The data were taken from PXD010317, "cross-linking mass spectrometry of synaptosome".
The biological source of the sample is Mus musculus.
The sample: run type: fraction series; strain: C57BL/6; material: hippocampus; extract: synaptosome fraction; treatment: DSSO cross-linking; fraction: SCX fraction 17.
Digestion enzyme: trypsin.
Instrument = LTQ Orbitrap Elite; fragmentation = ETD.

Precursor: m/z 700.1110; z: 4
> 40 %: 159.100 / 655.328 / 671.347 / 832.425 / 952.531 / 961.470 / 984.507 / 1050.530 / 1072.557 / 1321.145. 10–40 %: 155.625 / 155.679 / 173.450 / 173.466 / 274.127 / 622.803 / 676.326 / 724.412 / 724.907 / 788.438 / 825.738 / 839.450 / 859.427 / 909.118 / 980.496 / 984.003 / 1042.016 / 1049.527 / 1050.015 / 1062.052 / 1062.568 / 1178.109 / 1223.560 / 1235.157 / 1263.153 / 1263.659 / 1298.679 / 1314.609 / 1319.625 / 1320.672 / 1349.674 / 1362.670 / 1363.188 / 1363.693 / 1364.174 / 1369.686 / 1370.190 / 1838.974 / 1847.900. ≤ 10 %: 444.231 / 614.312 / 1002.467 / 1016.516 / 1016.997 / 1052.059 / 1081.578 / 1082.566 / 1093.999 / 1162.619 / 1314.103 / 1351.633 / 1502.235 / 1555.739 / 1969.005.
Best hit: GENGTLSREDFQRIPELAINPLGDR
P(correct): 99%
Alternative assignments: none in contention
PTMs: none; Calculated mass: 2796.4155 Da; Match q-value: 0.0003; Protein match: Calcineurin B homologous protein 1 (Chp1, P61022); Position in protein: 41-65; Precursor neutral mass: 2796.415 Da
Peak labels: 671.35 y6; 159.10 z1 +R; 274.13 z2 +D; 444.23 z4 +LG; 655.33 z6 +NP; 839.45 z8 +AI; 952.53 z9 +L; 1081.58 z10 +E; 724.41 z13²⁺ +RIP; 788.44 z14²⁺ +Q; 984.00 z17²⁺ +EDF; 1062.05 z18²⁺ +R; 676.33 c7; 832.43 c8 +R; 961.47 c9 +E; 1223.56 c11 +DF; 1351.63 c12 +Q; 859.43 c15²⁺ +RIP; 980.50 c17²⁺ +EL; 1072.56 c19²⁺ +AI; 1178.11 c21²⁺ +NP; 1263.15 c23²⁺ +LG; 1320.67 c24²⁺ +D; 1838.97 z16+H; 984.51 z17²⁺ iso1; 1263.66 c23²⁺ iso1